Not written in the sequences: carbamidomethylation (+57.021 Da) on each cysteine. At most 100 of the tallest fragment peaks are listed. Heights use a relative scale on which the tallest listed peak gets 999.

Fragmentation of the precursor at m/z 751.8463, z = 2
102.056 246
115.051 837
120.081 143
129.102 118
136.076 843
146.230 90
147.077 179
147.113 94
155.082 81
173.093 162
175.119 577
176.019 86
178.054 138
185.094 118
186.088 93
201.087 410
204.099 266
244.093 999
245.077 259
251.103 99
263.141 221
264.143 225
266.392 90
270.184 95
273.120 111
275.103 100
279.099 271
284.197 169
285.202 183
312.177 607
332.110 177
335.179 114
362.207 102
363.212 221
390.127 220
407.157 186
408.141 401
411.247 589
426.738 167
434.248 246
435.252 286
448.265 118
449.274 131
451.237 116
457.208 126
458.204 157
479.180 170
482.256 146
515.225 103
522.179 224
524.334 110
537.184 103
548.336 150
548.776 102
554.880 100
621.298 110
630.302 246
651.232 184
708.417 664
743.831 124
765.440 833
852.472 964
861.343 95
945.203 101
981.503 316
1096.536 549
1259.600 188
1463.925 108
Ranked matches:
1. (+43.01)-AEYDESGPSIVHR: 90%
Modified residues: carbamylation on the N-terminus; Monoisotopic mass: 1501.6797 Da; Precursor mass error: -1.1 ppm; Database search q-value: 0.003; Precursor neutral mass: 1501.678 Da
Fragment assignments: 244.093 -> b2, 852.472 -> y8, 136.076 -> Y immonium, 115.051 -> b1, 765.440 -> y7, 708.417 -> y6, 312.177 -> y2, 411.247 -> y3, 175.119 -> y1, 1096.536 -> y10, 408.141 -> int. EYD, 981.503 -> y9, 279.099 -> int. YD, 245.077 -> int. DE, 102.056 -> E immonium, 630.302 -> y11++, 522.179 -> b4, 390.127 -> int. EYD-H2O, 1259.600 -> y11, 407.157 -> b3, 651.232 -> b5, 332.110 -> int. DES, 426.738 -> y8++, 482.256 -> y9-H2O++, 185.094 -> int. PS, 524.334 -> y4, 621.298 -> y11-H2O++, 537.184 -> int. EYDE, 548.776 -> y10++, 251.103 -> int. YD-CO, 155.082 -> int. GP

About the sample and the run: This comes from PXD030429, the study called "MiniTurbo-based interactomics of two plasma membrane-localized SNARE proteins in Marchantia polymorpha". Organism of origin: Marchantia polymorpha. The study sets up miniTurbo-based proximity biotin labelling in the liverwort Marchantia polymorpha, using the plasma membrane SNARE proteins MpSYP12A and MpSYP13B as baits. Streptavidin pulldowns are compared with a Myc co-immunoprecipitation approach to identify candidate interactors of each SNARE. The proteins had been digested by trypsin. Fragmentation by HCD; spectra measured on Q Exactive.